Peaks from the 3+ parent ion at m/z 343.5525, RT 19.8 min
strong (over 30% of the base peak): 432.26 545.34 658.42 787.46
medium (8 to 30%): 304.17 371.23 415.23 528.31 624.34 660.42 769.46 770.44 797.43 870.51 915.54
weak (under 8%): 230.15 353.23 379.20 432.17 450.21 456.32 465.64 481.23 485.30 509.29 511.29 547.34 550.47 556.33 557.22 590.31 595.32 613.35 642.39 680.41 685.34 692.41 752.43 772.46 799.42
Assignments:
432.26: y3
545.34: y4
658.42: y5
787.46: y6
371.23: b3
415.23: y3-NH3
528.31: y4-NH3
770.44: y6-NH3
Top candidate: LKEILKER (prob. 0.99)
Elemental formula: C46H85N13O13; Theoretical neutral mass: 1027.6390 Da; Precursor mass error: -3.2 ppm; Explained intensity: 67%; Bond coverage: 4 of 7; From protein: Tyrosine--tRNA ligase, cytoplasmic (YARS1, P54577); Protein positions: 27-34; Species: Homo sapiens; Precursor neutral mass: 1027.636 Da; Order taken from the database: L1-K2, K6-R8

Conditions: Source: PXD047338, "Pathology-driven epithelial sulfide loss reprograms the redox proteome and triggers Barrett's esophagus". Species of origin: Homo sapiens. The proteins had been digested by trypsin. Instrument | timsTOF Pro 2.